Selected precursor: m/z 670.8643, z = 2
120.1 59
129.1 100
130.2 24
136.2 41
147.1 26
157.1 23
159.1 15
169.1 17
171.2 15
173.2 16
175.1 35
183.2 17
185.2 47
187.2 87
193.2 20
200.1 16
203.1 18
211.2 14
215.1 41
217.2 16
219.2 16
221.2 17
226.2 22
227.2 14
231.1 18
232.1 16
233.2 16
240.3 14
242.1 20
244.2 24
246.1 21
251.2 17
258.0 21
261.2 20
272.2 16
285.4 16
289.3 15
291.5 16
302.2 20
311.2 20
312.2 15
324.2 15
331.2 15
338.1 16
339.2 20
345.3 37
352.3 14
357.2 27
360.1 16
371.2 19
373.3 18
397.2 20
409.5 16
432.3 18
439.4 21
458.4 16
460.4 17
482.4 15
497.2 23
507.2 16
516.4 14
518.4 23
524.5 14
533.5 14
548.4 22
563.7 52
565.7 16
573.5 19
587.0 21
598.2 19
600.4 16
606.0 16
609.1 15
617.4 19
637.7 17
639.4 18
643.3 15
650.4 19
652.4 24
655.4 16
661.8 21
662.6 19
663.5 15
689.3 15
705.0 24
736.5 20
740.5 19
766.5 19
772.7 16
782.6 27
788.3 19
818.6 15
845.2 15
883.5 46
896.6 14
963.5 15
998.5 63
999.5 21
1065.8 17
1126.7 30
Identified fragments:
120.1: imm F
136.2: imm Y
157.1: y_1-H2O
175.1: y_1
187.2: a_2
215.1: b_2
232.1: y_2
345.3: y_3
458.4: b_4
460.4: y_4
563.7: y_9(2+)
573.5: y_5
736.5: y_6
883.5: y_7
998.5: y_8
999.5: y_8 isotope
1126.7: y_9
Likeliest peptide: TIKDFYLDIGR
Chance of being right: 99%
Modifications: none
Chemical formula: C62H97N15O18
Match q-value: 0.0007
Protein match: Outer membrane protein assembly factor BamA (bamA, P57331)
Observed mass: 1339.714 Da
Stretches of unproven order: T1-I2

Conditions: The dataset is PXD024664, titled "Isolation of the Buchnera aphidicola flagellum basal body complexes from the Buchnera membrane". This sample is of Buchnera aphidicola str. APS (Acyrthosiphon pisum) origin. Sample details: strain: APS (symbiont of Acyrthosiphon pisum); material: Buchnera cells isolated from pea aphids; host: Acyrthosiphon pisum line LSR1, 4th instar. The proteins underwent trypsin digestion. MS used: Orbitrap Fusion. Low-resolution MS/MS; allow 0.5 m/z on fragment masses.